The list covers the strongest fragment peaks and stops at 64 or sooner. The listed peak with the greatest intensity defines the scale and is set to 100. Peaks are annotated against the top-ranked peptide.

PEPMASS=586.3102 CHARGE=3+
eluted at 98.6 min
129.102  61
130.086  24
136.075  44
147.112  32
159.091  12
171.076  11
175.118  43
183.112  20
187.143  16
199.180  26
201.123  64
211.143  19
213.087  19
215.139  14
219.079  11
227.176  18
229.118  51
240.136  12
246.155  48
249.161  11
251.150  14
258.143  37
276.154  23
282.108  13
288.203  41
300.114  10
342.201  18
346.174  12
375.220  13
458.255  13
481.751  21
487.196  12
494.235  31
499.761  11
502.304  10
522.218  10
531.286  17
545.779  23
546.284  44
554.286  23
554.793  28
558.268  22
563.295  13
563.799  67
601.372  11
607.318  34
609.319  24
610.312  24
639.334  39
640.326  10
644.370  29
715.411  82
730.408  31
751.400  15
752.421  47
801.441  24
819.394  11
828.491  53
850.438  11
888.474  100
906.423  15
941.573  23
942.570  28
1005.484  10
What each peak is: 147.112 (y1) | 276.154 (y2) | 639.334 (y5) | 752.421 (y6) | 251.150 (b2) | 494.235 (b4) | 607.318 (b5) | 819.394 (b7) | 906.423 (b8) | 1005.484 (b9) | 129.102 (y1-H2O) | 130.086 (y1-NH3) | 258.143 (y2-H2O) | 458.255 (y4-H2O) | 136.075 (imm Y)
First choice: LHQDLPDSVLYSLEK
Match probability: 99%
Mods: none
Precursor mass error: +2.5 ppm
Intensity explained: 25%
Backbone bonds with an ion: 9 of 14
Protein: Hydrolase (BATR1942_13555, A0ABM5M0S5)
Species: Bacillus atrophaeus
Measured neutral mass: 1755.909 Da
Order not shown by the fragments: L1-H2, Q3-D4, P6-D7, Y11-L13

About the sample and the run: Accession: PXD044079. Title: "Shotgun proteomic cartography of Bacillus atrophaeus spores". The sample was taken from Bacillus atrophaeus ATCC 9372. Recorded for this sample: strain: ATCC 9372; material: spores; extract: SDS-PAGE single band, trypsin digest. Cleaved with trypsin. Acquired on Q Exactive HF.